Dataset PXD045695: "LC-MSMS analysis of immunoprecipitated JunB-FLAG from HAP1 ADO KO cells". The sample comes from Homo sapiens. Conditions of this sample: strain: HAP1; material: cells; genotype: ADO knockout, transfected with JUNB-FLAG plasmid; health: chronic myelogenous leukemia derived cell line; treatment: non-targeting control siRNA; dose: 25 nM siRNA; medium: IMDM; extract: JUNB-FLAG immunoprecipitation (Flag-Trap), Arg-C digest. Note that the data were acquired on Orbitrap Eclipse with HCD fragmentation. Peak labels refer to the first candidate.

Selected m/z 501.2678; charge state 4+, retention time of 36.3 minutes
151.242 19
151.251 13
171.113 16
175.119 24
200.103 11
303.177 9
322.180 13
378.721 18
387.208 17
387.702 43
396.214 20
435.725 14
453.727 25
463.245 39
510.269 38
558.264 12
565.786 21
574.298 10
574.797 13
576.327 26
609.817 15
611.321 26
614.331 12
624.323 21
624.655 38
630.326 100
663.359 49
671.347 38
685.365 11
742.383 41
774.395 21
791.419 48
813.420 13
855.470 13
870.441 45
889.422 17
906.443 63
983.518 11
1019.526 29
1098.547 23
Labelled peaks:
m/z 175.119: y(1) +R
m/z 463.245: y(3) +C(cam)K
m/z 576.327: y(4) +I
m/z 663.359: y(5) +S
m/z 791.419: y(6) +Q
m/z 396.214: y(6)²⁺
m/z 906.443: y(7) +D
m/z 453.727: y(7)²⁺
m/z 1019.526: y(8) +L
m/z 510.269: y(8)²⁺
m/z 574.298: y(9)²⁺ +Q
m/z 609.817: y(10)²⁺ +A
m/z 611.321: y(15)³⁺
m/z 630.326: y(16)³⁺ +G
m/z 171.113: b(2) +LG
m/z 671.347: b(6)
m/z 855.470: b(8) +LA
m/z 983.518: b(9) +Q
m/z 774.395: y(6)-NH3
m/z 387.208: y(6)-H2O²⁺
m/z 387.702: y(6)-NH3²⁺
m/z 889.422: y(7)-NH3
m/z 565.786: y(9)-NH3²⁺
m/z 200.103: int. AQ
m/z 574.797: y(9)²⁺ isotope
Shortlist:
* LGSQRELAQLDQSIC(cam)KR (confidence 0.99)
Modified residues: carbamidomethylation on C15; Elemental formula: C82H144N28O28S; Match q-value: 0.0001; Protein match: Divergent protein kinase domain 2A (DIPK2A, Q8NDZ4); Residues: 112-128; Order not fixed by the main ion series: S3-E6, C15-K16